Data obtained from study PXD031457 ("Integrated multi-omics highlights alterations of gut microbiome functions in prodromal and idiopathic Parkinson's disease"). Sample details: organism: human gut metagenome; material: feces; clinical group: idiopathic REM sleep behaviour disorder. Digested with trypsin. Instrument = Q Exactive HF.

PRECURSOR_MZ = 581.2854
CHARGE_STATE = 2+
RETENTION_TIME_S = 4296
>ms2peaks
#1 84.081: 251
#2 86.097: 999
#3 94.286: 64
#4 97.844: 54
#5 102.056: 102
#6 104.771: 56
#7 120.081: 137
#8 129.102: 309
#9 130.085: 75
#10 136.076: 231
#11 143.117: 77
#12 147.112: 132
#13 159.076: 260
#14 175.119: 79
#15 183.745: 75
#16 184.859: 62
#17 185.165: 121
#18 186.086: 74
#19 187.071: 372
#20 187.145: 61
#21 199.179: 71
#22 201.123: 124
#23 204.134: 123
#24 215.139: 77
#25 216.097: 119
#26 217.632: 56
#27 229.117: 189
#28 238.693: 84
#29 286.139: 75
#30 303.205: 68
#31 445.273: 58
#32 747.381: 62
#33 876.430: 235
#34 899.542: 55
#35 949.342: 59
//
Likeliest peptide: DAVEDLESVGK (confidence 90%)
Molecular formula: C48H80N12O21 | Precursor mass error: +0.1 ppm | Matched intensity: 67% | Bond coverage: 6 of 10 | Observed mass: 1160.556 Da
Peak identities: 147.112: y1 | 204.134: y2 | 303.205: y3 | 747.381: y7 | 876.430: y8 | 187.071: b2 | 286.139: b3 | 129.102: y1-H2O | 130.085: y1-NH3 | 159.076: a2 | 201.123: int(VE-CO) | 229.117: int(VE) | 84.081: imm. K-NH3 | 86.097: imm. L/I | 102.056: imm. E